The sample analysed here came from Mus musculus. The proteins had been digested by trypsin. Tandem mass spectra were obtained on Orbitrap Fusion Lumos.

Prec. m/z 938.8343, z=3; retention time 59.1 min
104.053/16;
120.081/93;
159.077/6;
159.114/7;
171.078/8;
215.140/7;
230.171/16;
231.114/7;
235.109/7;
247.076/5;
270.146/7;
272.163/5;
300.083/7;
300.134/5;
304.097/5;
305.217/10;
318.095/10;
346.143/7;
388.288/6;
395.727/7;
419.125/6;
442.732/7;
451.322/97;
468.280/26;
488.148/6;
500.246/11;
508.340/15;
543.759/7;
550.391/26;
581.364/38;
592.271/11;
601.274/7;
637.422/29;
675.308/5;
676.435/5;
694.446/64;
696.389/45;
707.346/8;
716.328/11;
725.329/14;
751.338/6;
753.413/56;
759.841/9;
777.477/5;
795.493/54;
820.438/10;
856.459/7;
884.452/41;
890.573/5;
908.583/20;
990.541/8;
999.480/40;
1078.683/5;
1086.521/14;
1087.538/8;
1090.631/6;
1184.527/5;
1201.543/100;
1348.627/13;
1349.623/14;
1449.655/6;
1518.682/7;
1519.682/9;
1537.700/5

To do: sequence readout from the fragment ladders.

The precursor at m/z 938.8343, charge 3+, has a neutral mass of 2813.481 Da.

The y series goes from the C-terminus, and its starting value is water plus a proton (19.018):
y1 451.322: +432.304 = K(+304.21)
y2 550.391: +99.069 = V
y3 637.422: +87.031 = S
y4 694.446: +57.024 = G
y5 795.493: +101.047 = T
y6 908.583: +113.090 = L/I
y8 1078.683: +170.100 = tentatively A + V, or G + L/I, order unknown
From the last y ion to the intact peptide (MH+): 1735.81 = an unresolved gap

b ladder (N-terminus first), start = proton (1.007):
b1 468.280: +467.273 = Y with the terminal +304.21
b2 581.364: +113.084 = L/I
b3 696.389: +115.025 = D
b4 753.413: +57.024 = G
b5 884.452: +131.039 = M
b6 999.480: +115.028 = D
b7 1086.521: +87.041 = S
b8 1201.543: +115.022 = D
b10 1449.655: +248.112 = tentatively F + T, order unknown

b 1449.655 plus y 1078.683 differs from the neutral mass plus two protons by 287.16 = tentatively M + R, order unknown

These singly charged ions give only part of the sequence: (tmtpro)-YLDGMDSD[248.112 Da][287.16 Da][170.100 Da]LTGSVK(tmtpro). Any L could be I.

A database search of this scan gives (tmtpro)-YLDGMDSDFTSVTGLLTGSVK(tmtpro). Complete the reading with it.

248.112: FT, 248.116 by calculation
287.16: SVT, 287.148 by calculation
170.100: GL, 170.106 by calculation
Peptide mass: 2813.465 Da (calculated).

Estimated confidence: firm
Labelled peaks:
104.053: immonium M
120.081: immonium F
159.077: internal TG
215.140: internal LT
247.076: internal MD
272.163: internal TGL
300.083: internal DSD-H2O
304.097: internal DGM
305.217: intact tag
318.095: internal DSD
419.125: internal DGMD
451.322: y1
468.280: b1
550.391: y2
581.364: b2
637.422: y3
676.435: y4-H2O
694.446: y4
696.389: b3
753.413: b4
777.477: y5-H2O
795.493: y5
856.459: a5
884.452: b5
890.573: y6-H2O
908.583: y6
999.480: b6
1078.683: y8
1086.521: b7
1201.543: b8
1449.655: b10
1518.682: b11-H2O
1519.682: b11-H2O isotope